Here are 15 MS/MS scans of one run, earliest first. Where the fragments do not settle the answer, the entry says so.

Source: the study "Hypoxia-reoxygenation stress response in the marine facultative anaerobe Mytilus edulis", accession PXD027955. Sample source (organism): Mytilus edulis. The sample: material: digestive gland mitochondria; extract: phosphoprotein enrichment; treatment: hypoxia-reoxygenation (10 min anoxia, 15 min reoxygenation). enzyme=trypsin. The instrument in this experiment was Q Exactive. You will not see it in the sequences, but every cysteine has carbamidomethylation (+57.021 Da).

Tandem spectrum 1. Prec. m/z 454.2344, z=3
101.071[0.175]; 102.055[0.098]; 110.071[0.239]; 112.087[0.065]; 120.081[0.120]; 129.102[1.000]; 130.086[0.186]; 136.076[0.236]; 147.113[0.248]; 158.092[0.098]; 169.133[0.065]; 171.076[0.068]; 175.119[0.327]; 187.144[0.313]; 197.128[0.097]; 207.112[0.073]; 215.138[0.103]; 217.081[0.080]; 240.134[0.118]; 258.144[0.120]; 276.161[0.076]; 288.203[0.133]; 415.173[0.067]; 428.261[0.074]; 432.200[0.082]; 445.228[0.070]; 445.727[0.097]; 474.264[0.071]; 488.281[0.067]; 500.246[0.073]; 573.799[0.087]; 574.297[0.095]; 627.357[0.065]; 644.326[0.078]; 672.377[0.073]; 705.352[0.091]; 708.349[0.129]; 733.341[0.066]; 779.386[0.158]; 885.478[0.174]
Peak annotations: 175.119 y1 +R, 288.203 y2 +I, 488.281 y4 +AE, 500.246 b4, 158.092 y1-NH3, 102.055 E immonium, 112.087 R-NH3 immonium
Putative peptide: LRDDKDEAEIR as its M+1 isotope, good

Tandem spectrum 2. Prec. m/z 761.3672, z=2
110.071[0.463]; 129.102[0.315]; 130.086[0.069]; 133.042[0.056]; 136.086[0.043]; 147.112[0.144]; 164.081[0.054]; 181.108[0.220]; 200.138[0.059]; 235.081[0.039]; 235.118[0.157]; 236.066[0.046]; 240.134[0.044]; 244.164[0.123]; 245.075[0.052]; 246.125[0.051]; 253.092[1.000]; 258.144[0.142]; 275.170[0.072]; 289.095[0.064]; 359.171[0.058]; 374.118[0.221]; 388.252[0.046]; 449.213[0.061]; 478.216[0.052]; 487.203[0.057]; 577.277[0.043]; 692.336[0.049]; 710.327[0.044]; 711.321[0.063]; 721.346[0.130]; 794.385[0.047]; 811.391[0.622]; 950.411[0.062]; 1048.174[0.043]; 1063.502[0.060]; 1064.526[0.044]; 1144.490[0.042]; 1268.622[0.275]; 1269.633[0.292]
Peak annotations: 147.112 y1 +K, 478.216 y4 +DSE, 577.277 y5 +V, 811.391 y7 +PH, 1268.622 y11, 692.336 y12(2+) +D, 253.092 b2 +HD, 710.327 b6, 129.102 y1-H2O, 130.086 y1-NH3, 258.144 y2-H2O, 235.081 b2-H2O, 235.118 PH internal, 359.171 PNF internal, 449.213 PHVD internal, 110.071 H immonium, 1269.633 y11 13C
Putative peptide: HDPNFVPHVDSEK as its M+1 isotope, good

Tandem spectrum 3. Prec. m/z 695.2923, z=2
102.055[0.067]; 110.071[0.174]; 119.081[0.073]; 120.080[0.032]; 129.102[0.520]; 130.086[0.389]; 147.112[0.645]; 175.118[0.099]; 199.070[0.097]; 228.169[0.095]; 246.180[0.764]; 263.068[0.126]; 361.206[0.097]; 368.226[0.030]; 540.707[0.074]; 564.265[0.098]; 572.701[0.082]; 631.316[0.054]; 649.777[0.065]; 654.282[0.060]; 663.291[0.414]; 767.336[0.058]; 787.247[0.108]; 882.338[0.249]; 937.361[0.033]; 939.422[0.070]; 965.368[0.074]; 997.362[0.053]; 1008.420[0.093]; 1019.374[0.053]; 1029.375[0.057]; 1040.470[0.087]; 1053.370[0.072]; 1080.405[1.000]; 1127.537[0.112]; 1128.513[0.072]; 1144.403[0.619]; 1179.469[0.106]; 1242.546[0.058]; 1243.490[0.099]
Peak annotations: 147.112 y1 +K, 246.180 y2 +V, 361.206 y3 +D, 939.422 y8, 1040.470 y9 +T, 1127.537 y10 +S, 564.265 y10(2+), 1242.546 y11 +D, 263.068 b2 +M(+15.99)D, 787.247 b7, 1029.375 b9 +IE, 1144.403 b10 +D, 1243.490 b11 +V, 129.102 y1-H2O, 130.086 y1-NH3, 228.169 y2-H2O, 199.070 b2-CH4SO, 882.338 b8-H2O, 1080.405 b10-CH4SO, 1179.469 b11-CH4SO, 663.291 parent-CH4SO(2+), 102.055 E immonium
Putative peptide: M(+15.99)DSTANEIEDVK with a sodium ion in place of a proton (+21.982 Da) (unlocalised), good

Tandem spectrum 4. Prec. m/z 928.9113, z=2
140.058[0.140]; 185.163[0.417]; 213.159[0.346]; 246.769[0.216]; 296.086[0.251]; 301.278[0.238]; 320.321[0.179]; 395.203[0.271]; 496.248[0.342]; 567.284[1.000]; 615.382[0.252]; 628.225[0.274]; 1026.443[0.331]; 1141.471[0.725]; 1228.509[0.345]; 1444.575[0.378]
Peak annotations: 395.203 y3 +YGR, 496.248 y4 +T, 567.284 y5 +A, 1026.443 y9, 1141.471 y10 +D, 1228.509 y11 +S, 1444.575 y13 +DT, 213.159 b2 +IV, 185.163 a2
Putative peptide: IVEADTSDDQTN(+0.98)ATYGR, good

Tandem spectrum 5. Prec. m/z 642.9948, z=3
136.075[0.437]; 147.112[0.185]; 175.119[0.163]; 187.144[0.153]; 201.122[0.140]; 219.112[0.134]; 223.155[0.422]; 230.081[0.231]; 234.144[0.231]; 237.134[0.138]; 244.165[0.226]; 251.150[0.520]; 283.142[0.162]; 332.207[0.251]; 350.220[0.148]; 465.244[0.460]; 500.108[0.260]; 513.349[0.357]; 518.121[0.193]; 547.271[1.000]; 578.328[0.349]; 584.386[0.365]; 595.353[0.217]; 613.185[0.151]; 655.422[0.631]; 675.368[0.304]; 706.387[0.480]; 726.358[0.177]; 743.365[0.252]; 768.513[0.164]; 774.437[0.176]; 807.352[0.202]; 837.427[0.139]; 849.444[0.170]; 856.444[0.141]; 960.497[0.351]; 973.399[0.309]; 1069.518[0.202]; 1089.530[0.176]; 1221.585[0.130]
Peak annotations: 147.112 y1 +K, 234.144 y2 +S, 547.271 y5 +PSE, 675.368 y6 +K, 774.437 y7 +V, 960.497 y9 +GE, 1089.530 y10 +E, 251.150 b2 +HL, 350.220 b3 +V, 465.244 b4 +D, 578.328 b5 +L, 706.387 b6 +Q, 837.427 b7 +M, 332.207 b3-H2O, 223.155 a2
Putative peptide: HLVDLQMEGEVKPSESK as its M+1 isotope, firm

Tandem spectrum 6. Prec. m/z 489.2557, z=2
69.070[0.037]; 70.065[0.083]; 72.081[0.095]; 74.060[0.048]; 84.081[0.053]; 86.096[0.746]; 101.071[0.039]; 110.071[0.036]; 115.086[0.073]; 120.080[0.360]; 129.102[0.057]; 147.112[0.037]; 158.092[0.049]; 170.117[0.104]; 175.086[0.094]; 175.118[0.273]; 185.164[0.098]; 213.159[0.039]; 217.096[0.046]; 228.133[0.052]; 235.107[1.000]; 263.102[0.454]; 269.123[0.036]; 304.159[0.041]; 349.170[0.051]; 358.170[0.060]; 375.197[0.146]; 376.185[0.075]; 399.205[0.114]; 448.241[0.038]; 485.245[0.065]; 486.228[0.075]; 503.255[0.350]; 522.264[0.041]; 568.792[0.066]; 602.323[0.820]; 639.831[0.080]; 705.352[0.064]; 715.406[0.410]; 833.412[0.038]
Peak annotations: 147.112 y1 +K, 349.170 y3 +SD, 448.241 y4 +V, 705.352 y6 +AW, 129.102 y1-H2O, 74.060 a1, 72.081 V immonium, 84.081 K-NH3 immonium, 86.096 L/I immonium
Putative peptide: TGIAWVSDK as its M+1 isotope, speculative

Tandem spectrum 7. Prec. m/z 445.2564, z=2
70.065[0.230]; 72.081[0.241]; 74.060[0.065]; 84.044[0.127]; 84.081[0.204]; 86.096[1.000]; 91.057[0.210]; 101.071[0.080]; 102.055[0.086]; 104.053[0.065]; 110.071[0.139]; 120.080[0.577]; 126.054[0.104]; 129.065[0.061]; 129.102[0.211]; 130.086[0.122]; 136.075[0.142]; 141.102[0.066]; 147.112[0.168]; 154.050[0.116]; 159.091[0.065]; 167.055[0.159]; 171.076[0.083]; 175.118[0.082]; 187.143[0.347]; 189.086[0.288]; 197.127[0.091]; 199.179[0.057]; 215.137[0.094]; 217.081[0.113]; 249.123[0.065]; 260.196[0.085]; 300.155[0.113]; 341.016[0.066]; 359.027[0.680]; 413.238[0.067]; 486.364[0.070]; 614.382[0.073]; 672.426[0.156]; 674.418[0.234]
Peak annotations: 147.112 y1 +K, 260.196 y2 +L, 486.364 y4 +IL, 672.426 y6 +AD, 217.081 b2 +SE, 129.102 y1-H2O, 130.086 y1-NH3, 189.086 a2, 300.155 ADI internal, 413.238 ADIL internal, 84.044 E-H2O immonium, 84.081 K-NH3 immonium, 86.096 L/I immonium, 102.055 E immonium
Putative peptide: SEADILLK as its M+1 isotope, fair

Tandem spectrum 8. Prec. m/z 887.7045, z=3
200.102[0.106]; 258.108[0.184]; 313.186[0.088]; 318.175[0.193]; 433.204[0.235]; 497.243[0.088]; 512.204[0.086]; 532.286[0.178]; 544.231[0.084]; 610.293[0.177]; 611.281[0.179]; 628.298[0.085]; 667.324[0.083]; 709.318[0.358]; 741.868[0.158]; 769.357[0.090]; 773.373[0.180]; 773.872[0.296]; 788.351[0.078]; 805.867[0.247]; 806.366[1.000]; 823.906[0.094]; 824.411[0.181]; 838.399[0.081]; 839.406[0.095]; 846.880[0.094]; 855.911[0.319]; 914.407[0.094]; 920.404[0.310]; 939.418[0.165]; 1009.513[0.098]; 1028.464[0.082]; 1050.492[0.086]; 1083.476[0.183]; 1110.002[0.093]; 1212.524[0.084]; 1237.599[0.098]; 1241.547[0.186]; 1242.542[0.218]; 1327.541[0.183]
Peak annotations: 318.175 y3 +GNK, 433.204 y4 +D, 709.318 y6 +FE, 806.366 y7 +P, 920.404 y8 +N, 1083.476 y9 +Y, 1212.524 y10 +E, 1327.541 y11 +D, 200.102 b2 +QA, 628.298 b7, 544.231 y5-H2O, 788.351 y7-H2O, 512.204 b6-NH3, 610.293 b7-H2O, 611.281 b7-NH3, 667.324 b8-H2O, 769.357 b9-NH3
Putative peptide: QATGGNVGTN(+0.98)QGTM(+15.99)DEYNPFEDGNK, tentative; else QATGGNVGTNQ(+0.98)GTM(+15.99)DEYNPFEDGNK, speculative; else QATGGNVGTNQGTM(+15.99)DEYNPFEDGNK as its M+1 isotope, speculative
A deamidated peptide is hard to tell from a heavier isotope of the unmodified one.

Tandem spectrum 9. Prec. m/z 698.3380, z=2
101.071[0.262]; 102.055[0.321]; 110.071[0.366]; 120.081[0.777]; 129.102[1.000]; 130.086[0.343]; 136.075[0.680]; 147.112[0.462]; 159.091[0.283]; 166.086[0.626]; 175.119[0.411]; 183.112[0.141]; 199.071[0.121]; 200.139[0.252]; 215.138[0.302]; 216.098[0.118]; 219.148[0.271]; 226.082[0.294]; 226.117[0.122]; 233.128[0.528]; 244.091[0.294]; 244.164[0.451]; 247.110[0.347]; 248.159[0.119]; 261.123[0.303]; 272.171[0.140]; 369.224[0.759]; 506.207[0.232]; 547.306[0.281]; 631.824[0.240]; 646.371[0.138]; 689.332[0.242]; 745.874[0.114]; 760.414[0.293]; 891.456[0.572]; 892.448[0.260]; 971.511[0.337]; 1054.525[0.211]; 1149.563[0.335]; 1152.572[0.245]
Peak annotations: 147.112 y1 +K, 248.159 y2 +T, 547.306 y5 +GEL, 646.371 y6 +V, 760.414 y7 +N, 891.456 y8 +M, 1054.525 y9 +Y, 244.091 b2 +EN, 129.102 y1-H2O, 130.086 y1-NH3, 226.082 b2-H2O, 102.055 a1, 216.098 a2, 506.207 NPYM internal, 136.075 Y immonium
Putative peptide: ENPYMNVGELTK as its M+1 isotope, firm

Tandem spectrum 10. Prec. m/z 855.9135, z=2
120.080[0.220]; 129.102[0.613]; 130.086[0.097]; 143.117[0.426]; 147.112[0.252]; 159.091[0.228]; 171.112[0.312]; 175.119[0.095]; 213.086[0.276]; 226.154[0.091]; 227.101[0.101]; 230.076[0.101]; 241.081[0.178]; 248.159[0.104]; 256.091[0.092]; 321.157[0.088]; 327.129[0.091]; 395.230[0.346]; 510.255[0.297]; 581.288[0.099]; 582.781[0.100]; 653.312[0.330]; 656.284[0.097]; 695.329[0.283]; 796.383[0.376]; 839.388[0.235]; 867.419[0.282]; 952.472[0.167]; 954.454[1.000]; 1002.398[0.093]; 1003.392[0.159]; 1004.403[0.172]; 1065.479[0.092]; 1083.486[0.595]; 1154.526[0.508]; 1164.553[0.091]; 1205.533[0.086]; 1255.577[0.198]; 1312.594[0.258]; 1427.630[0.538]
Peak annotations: 147.112 y1 +K, 248.159 y2 +T, 395.230 y3 +F, 510.255 y4 +D, 581.288 y5 +A, 695.329 y6 +N, 796.383 y7 +T, 867.419 y8 +A, 954.454 y9 +S, 1083.486 y10 +E, 1154.526 y11 +A, 1255.577 y12 +T, 1312.594 y13 +G, 1427.630 y14 +N(+0.98), 171.112 b2 +GI, 129.102 y1-H2O, 130.086 y1-NH3, 1065.479 y10-H2O, 143.117 a2, 120.080 F immonium
Putative peptide: GILN(+0.98)GTAESATNADFTK, good

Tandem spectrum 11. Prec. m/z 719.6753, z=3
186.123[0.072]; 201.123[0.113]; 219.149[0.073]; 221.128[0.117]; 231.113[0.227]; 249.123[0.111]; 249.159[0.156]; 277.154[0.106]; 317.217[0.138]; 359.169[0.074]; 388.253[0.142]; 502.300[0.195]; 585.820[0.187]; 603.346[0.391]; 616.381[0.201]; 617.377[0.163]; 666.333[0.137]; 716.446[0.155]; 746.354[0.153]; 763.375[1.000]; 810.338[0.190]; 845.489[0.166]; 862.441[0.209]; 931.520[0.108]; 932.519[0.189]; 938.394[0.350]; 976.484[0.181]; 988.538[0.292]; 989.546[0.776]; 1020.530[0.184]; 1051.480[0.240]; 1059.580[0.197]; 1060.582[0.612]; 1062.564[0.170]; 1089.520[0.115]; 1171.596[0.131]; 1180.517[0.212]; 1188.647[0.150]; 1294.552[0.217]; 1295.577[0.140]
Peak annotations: 317.217 y3 +GLK, 388.253 y4 +A, 502.300 y5 +N, 603.346 y6 +T, 763.375 y7 +C, 862.441 y8 +V, 976.484 y9 +N, 938.394 b8, 1051.480 b9 +L, 1180.517 b10 +E, 1294.552 b11 +N, 746.354 y7-NH3
Putative peptide: AGLEWHEDLENVCTNAGLK as its M+1 isotope, firm

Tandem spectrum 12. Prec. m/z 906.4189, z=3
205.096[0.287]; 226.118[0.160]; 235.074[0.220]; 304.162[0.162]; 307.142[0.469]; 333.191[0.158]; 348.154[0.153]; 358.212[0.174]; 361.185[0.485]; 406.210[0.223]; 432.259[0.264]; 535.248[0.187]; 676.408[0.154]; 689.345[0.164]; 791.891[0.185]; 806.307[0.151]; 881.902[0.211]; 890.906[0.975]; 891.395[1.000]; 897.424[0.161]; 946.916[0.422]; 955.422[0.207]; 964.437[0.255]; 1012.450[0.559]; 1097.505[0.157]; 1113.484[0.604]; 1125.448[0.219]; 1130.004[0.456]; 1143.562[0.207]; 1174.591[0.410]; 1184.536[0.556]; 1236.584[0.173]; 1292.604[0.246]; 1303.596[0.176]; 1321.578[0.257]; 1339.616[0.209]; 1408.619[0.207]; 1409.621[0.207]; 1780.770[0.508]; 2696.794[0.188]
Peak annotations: 307.142 y2 +CK, 406.210 y3 +V, 535.248 y4 +E, 955.422 y8, 1012.450 y9 +G, 1113.484 y10 +T, 1184.536 y11 +A, 1321.578 y12 +H, 1408.619 y13 +S, 1780.770 y17, 890.906 y17(2+), 205.096 b2 +FG, 304.162 b3 +V, 361.185 b4 +G, 1303.596 y12-H2O, 881.902 y17-H2O(2+), 946.916 y18-NH3(2+), 1143.562 b12-H2O, 333.191 a4, 226.118 PGA internal, 235.074 SM(+15.99) internal, 348.154 SM(+15.99)I internal, 1409.621 y13 13C
Putative peptide: FGVGVSM(+15.99)IEPGAFSHATGFASDEVCK as its M+1 isotope, firm

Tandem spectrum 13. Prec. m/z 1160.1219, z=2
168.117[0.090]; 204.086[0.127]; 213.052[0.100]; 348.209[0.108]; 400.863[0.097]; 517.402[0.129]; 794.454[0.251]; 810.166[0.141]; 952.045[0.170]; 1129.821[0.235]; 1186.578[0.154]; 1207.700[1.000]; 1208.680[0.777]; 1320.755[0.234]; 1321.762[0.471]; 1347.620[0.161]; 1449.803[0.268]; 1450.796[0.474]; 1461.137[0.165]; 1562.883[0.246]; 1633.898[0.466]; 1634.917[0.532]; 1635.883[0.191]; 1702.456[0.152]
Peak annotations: 794.454 y6, 1320.755 y11, 1449.803 y12 +E, 1562.883 y13 +I, 1321.762 y11 13C, 1450.796 y12 13C
Putative peptide: SDGPTNIAIELPTSKPFYLVR as its M+1 isotope, good

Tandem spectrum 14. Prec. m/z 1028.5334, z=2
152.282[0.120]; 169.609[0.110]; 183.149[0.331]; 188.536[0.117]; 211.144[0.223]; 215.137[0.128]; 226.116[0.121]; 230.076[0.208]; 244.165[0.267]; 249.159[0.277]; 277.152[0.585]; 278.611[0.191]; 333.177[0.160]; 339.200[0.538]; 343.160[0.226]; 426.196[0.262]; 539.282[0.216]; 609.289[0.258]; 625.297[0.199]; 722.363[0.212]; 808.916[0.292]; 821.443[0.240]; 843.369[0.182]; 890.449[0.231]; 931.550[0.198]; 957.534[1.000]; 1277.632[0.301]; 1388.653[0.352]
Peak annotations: 333.177 y3 +GEK, 609.289 y5 +FE, 722.363 y6 +L, 821.443 y7 +V, 1277.632 y12, 277.152 b2 +IY, 1388.653 y13-NH3, 249.159 a2, 339.200 PLQ internal, 625.297 PLQGND internal
Putative peptide: IYYPLQGNDAVVLFEGEK as its M+1 isotope, fair; else IYYPLQ(+0.98)GNDAVVLFEGEK, speculative
A deamidated peptide is hard to tell from a heavier isotope of the unmodified one.

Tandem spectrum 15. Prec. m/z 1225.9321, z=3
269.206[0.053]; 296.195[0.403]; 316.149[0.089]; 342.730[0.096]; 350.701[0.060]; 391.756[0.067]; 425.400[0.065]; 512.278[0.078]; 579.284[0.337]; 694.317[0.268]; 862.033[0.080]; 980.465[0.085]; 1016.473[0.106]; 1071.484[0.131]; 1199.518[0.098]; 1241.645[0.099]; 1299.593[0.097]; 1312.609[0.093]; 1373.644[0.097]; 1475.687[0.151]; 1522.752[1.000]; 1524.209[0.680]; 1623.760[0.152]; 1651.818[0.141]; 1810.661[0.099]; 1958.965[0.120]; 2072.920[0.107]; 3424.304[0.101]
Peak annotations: 579.284 y4, 694.317 y5 +D, 1071.484 y8 +YVD, 1199.518 y9 +Q, 1312.609 y10 +I, 1522.752 y12 +PI, 1373.644 y23(2+), 1475.687 y25(2+) +GF, 1524.209 y26(2+) +P, 1623.760 y28-NH3(2+), 296.195 b3-H2O, 316.149 VDT internal
Putative peptide: LTVVDTPGFGDSLN(+0.98)SVDCFKPIIQYVDDQFER, good